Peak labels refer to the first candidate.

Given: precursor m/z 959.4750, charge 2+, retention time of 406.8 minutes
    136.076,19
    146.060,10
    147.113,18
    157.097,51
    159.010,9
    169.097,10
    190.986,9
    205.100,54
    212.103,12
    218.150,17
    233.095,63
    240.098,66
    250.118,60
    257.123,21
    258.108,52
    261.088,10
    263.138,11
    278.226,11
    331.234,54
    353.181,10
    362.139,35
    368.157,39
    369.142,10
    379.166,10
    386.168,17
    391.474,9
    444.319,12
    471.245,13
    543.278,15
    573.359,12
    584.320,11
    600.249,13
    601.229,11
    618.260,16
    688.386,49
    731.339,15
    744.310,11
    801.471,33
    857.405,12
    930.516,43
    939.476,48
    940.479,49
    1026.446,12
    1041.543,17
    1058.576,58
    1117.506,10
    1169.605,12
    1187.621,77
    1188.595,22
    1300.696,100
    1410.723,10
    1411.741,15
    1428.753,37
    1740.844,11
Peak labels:
y1+ 147.113
y2+ 218.150
y3+ 331.234
y4+ 444.319
y5+ 573.359
y6+ 688.386
y7+ 801.471
y8+ 930.516
y9+ 1058.576
y10+ 1187.621
y11+ 1300.696
y12+ 1428.753
b2+ 233.095
b3+ 362.139
b5+ 618.260
b6+ 731.339
y9-NH3+ 1041.543
y10-H2O+ 1169.605
y12-NH3+ 1411.741
b5-H2O+ 600.249
b5-NH3+ 601.229
a2+ 205.100
int(EQ-H2O) 240.098
int(QQ) 257.123
int(EQ) 258.108
int(ME) 261.088
int(EQQ-H2O) 368.157
int(EQQ) 386.168
int(IDEI) 471.245
Hits:
  TMEQQLEQEIDEILAK (confidence 99%)
Molecular formula: C81H136N20O31S
Share of listed intensity explained: 68%
From protein: RRM domain-containing protein (TRIADDRAFT_56865, B3RWT0)
Protein positions: 229-244
Precursor neutral mass: 1916.935 Da

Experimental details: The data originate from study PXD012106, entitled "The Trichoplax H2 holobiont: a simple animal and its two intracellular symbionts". The origin of the sample is Trichoplax sp. H2. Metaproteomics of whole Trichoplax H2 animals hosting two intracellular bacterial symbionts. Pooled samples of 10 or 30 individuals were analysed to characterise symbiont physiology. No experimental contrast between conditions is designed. Sample details: material: whole animals. The proteins had been digested by trypsin. Setup: Q Exactive, HCD.